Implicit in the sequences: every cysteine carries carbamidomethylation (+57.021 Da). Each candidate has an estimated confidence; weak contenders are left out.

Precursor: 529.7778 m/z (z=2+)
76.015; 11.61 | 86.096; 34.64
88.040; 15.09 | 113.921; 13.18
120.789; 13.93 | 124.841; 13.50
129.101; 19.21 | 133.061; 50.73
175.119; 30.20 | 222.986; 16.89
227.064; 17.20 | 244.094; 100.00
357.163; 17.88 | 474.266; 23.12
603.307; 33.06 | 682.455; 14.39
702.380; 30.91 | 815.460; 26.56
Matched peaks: y1+ +R (175.119) | y4+ +EAV (474.266) | y5+ +E (603.307) | y6+ +V (702.380) | y7+ +L (815.460) | b2+ +DQ (244.094) | b2-NH3+ (227.064) | a1+ (88.040) | imm L/I (86.096)
Candidates, best first: {"DQLVEEAVR": "99%"}
Modified residues: none | Formula: C44H75N13O17 | Mass error: +0.6 ppm | Share of listed intensity explained: 64% | Backbone bonds with an ion: 5 of 8 | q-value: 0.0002 | Protein match: Galactose-1-phosphate uridylyltransferase 2 (galT2, Q97NZ7) | Residues: 52-60 | Protein's organism: Streptococcus pneumoniae | Measured neutral mass: 1057.541 Da | Order not shown by the fragments: D1-Q2, E6-V8

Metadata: The study's record names Streptococcus pneumoniae TIGR4 and Streptococcus pneumoniae D39. Conditions of this sample: strain: TIGR4; genotype: wild type; material: cell lysate; extract: size-exclusion fractions 4-5, >10 kDa, SDS-PAGE band. Cleaved with trypsin. Instrument: Q Exactive HF.